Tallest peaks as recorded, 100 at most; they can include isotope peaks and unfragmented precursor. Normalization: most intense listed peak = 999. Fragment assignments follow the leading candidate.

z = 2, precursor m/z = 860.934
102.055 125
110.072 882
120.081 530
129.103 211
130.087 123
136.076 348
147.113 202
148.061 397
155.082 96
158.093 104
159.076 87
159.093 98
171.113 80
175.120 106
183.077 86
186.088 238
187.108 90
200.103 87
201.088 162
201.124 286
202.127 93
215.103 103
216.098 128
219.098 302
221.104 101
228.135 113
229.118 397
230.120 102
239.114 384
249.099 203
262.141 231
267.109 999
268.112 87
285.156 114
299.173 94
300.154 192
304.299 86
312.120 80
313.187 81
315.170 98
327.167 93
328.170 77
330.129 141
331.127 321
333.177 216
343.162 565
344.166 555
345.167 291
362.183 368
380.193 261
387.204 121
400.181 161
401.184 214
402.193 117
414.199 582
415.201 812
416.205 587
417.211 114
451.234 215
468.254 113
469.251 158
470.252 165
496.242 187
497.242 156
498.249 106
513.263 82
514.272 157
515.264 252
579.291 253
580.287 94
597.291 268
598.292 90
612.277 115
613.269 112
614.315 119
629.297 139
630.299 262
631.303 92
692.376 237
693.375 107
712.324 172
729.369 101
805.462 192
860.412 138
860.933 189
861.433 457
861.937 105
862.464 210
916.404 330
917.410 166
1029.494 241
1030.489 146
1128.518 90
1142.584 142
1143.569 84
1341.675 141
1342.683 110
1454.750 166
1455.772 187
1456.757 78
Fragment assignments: y1 (147.113), y2 (262.141), y3 (333.177), y4 (496.242), y5 (597.291), y6 (712.324), y8 (916.404), y9 (1029.494), y10 (1142.584), y12 (1341.675), y13 (1454.750), b2 (267.109), b3 (380.193), b4 (451.234), b5 (579.291), b6 (692.376), b7 (805.462), y1-H2O (129.103), y1-NH3 (130.087), y3-H2O (315.170), b2-H2O (249.099), b3-H2O (362.183), a2 (239.114), parent 2+ (860.933), internal LG (171.113), internal AQ (200.103), internal LAQ (313.187), imm. E (102.055), imm. H (110.072), imm. F (120.081), imm. Y (136.076), b2 13C (268.112), y5 13C (598.292), b6 13C (693.375), y8 13C (917.410), y9 13C (1030.489), y12 13C (1342.683)
Top candidate: HELAQLLGFDTYADK (very high)
Formula: C78H117N19O25 | Bond coverage: 12 of 14 | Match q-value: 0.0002 | Observed mass: 1719.853 Da

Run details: The protein sample was treated with trypsin for digestion. Which instrument? Q Exactive.